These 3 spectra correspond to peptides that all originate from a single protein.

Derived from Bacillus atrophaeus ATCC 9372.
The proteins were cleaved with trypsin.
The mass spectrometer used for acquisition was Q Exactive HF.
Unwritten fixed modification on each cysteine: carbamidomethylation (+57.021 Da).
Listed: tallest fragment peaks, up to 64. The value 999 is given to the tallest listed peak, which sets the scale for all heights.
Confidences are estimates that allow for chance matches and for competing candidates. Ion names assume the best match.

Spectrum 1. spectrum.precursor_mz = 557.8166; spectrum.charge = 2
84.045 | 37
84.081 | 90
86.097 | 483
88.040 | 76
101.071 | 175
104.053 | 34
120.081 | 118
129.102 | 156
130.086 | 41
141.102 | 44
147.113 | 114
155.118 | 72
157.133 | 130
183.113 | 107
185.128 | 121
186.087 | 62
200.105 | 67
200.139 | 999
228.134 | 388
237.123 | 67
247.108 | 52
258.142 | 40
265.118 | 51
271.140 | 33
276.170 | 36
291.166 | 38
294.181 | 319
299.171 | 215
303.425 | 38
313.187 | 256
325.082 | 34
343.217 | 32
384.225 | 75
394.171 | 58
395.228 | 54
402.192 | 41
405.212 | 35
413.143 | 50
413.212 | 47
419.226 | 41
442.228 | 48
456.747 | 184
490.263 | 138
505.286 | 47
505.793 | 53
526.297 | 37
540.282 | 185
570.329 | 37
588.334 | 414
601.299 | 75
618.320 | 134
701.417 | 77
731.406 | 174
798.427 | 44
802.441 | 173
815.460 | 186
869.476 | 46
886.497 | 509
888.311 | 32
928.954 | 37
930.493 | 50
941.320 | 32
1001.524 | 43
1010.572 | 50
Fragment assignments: 147.113 (y1 +K), 291.166 (y3 +GS), 419.226 (y4 +Q), 490.263 (y5 +A), 618.320 (y6 +Q), 731.406 (y7 +I), 802.441 (y8 +A), 930.493 (y9 +Q), 185.128 (b2 +LA), 313.187 (b3 +Q), 384.225 (b4 +A), 129.102 (y1-H2O), 130.086 (y1-NH3), 237.123 (y5-NH3²⁺), 601.299 (y6-NH3), 456.747 (y9-H2O²⁺), 157.133 (a2), 271.140 (internal-AQA), 84.045 (imm Q-NH3), 84.081 (imm K-NH3), 86.097 (imm L/I), 101.071 (imm Q)
Hits:
1. LAQAIQAQGSK | confident
Probable co-eluting peptide: NIANLPSKEK, charge 2, m/z 557.32; its peaks: 228.134 (b2), 299.171 (b3), 413.212 (b4), 526.297 (b5), 588.334 (y5), 701.417 (y6), 815.460 (y7), 886.497 (y8)

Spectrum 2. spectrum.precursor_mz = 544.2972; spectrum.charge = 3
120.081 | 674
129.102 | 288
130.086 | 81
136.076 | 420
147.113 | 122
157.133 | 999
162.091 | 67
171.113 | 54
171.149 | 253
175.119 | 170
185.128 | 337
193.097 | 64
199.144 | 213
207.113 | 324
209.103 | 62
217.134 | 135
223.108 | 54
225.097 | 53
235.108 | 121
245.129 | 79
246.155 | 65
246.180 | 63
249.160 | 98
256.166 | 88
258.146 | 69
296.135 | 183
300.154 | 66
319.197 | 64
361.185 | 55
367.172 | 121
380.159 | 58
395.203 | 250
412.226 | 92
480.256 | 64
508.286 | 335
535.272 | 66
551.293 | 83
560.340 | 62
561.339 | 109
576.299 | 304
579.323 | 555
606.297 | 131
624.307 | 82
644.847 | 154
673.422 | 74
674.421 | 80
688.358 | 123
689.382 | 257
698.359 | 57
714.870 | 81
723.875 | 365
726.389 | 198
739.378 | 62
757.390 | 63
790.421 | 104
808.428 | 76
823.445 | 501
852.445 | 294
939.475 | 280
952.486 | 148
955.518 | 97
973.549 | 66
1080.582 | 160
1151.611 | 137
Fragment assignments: 175.119 (y1 +R), 395.203 (y3 +GY), 508.286 (y4 +L), 579.323 (y5 +A), 726.389 (y6 +F), 823.445 (y7 +P), 412.226 (y7²⁺), 952.486 (y8 +E), 1080.582 (y9 +K), 1151.611 (y10 +A), 644.847 (y11²⁺ +H), 688.358 (y12²⁺ +S), 723.875 (y13²⁺ +A), 185.128 (b2 +AI), 256.166 (b3 +A), 480.256 (b5 +SH), 551.293 (b6 +A), 808.428 (b8 +KE), 714.870 (y13-H2O²⁺), 790.421 (b8-H2O), 157.133 (a2), 171.113 (internal-LG), 209.103 (internal-HA), 217.134 (internal-PF-CO), 225.097 (internal-SH), 245.129 (internal-PF), 258.146 (internal-KE), 296.135 (internal-ASH), 367.172 (internal-ASHA), 120.081 (imm F), 136.076 (imm Y)
Hits:
1. AIASHAKEPFALGYR | confident

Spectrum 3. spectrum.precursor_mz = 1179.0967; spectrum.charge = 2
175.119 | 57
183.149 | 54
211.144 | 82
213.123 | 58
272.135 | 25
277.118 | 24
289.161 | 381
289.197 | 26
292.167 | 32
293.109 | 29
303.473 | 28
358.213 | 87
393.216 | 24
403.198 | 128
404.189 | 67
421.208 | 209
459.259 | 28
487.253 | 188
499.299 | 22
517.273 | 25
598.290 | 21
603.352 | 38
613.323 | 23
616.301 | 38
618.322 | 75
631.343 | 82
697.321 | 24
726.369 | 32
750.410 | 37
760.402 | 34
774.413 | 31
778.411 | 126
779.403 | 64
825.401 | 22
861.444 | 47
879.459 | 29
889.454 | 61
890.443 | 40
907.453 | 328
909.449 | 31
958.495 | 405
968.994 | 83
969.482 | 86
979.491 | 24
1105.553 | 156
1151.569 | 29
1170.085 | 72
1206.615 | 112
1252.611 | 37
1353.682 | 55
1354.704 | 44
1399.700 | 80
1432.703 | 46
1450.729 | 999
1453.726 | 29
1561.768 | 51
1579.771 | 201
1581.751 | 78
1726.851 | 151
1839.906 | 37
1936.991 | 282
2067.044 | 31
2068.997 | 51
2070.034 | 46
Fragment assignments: 175.119 (y1 +R), 289.161 (y2 +N), 404.189 (y3 +D), 517.273 (y4 +I), 618.322 (y5 +T), 774.413 (y7 +GV), 861.444 (y8 +S), 958.495 (y9 +P), 1105.553 (y10 +F), 1206.615 (y11 +T), 1353.682 (y12 +F), 1450.729 (y13 +P), 1579.771 (y14 +E), 1726.851 (y15 +F), 1839.906 (y16 +L), 1936.991 (y17 +P), 968.994 (y17²⁺), 292.167 (b2 +KY), 421.208 (b3 +E), 631.343 (b5 +PL), 778.411 (b6 +F), 907.453 (b7 +E), 1151.569 (b9 +PF), 1252.611 (b10 +T), 1399.700 (b11 +F), 2068.997 (b18), 272.135 (y2-NH3), 1432.703 (y13-H2O), 1561.768 (y14-H2O), 403.198 (b3-H2O), 613.323 (b5-H2O), 760.402 (b6-H2O), 889.454 (b7-H2O), 890.443 (b7-NH3), 393.216 (a3), 603.352 (a5), 879.459 (a7), 1170.085 (p-H2O²⁺), 183.149 (internal-PL-CO), 211.144 (internal-PL), 277.118 (internal-FE), 358.213 (internal-PLF), 487.253 (internal-EPLF)
Hits:
1. KYEPLFEPFTFPSGVTIDNR | confident

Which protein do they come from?
NADH-dependent flavin oxidoreductase (BATR1942_10410, A0ABN3ZAP5).

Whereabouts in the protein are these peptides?
KYEPLFEPFTFPSGVTIDNR (4-23), LAQAIQAQGSK (90-100), AIASHAKEPFALGYR (212-226).

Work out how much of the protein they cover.
46 of its 372 residues (12%).